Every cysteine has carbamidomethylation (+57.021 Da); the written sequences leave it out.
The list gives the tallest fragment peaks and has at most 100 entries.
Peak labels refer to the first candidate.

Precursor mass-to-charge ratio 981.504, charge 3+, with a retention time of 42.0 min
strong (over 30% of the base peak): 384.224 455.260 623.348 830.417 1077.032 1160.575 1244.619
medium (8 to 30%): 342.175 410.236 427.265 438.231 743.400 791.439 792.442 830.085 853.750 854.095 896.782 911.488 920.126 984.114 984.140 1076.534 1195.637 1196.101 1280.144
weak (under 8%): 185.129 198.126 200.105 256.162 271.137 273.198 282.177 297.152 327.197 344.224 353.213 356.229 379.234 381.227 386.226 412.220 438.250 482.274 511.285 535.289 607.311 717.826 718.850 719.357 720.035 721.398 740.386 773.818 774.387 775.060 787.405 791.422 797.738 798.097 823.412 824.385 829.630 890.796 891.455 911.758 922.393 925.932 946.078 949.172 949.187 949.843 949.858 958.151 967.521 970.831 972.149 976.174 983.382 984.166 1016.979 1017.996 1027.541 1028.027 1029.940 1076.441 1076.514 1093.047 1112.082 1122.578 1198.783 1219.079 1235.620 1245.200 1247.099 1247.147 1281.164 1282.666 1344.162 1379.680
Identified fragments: y8 743.400, y10 +PA 911.488, y15^2 774.387, y22^2 1076.534, y24^2 +PA 1160.575, y25^2 +A 1196.101, y26^2 +P 1244.619, y27^2 +A 1280.144, y28^2 +Q 1344.162, y29^2 +A 1379.680, y29^3 920.126, b2 +AL 185.129, b3 +A 256.162, b4 +Q 384.224, b5 +A 455.260, b7 +PA 623.348, b9 +PA 791.439, y22-H3PO4^2 1027.541, y26-H3PO4^2 1195.637, y26-H2O^2 1235.620, b5-NH3 438.231, b6-NH3 535.289, b21-H3PO4^2 967.521, a4 356.229, a5 427.265, AQA internal 271.137, QAP internal 297.152, GNVA internal 342.175
Peptide call: ALAQAPAPAPGPAQGPLPMKS(ph)PAPGNVAASK - probable, 90%
Mods: phosphorylation on S21
Monoisotopic mass: 2941.4885 Da
Organism: Homo sapiens
Order not shown by the fragments: A1-L2, P8-A9, P10-P16, L17-S21, P22-A23, P24-K31

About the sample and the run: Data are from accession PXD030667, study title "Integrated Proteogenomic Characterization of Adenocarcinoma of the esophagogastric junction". Taxon: Homo sapiens. Digestion was done with trypsin. Measured on autoflex.